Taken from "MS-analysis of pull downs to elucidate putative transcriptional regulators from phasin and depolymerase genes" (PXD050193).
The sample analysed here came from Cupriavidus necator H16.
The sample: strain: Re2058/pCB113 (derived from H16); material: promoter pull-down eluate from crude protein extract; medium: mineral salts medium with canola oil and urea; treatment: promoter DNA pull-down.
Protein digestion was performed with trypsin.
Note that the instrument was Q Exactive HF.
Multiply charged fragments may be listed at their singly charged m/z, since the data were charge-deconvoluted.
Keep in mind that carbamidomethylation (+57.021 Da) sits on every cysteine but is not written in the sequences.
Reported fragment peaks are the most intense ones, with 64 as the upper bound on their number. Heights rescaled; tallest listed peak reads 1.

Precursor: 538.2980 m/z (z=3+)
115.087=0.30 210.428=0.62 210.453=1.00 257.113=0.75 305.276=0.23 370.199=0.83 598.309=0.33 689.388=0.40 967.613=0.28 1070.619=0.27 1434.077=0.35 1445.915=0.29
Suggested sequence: [Delta:H(2)C(2)]-TELIDAIAAGVDGLTK, low, 40%
Identified fragments:
257.113  b2
370.199  b3
598.309  b5
689.388  y7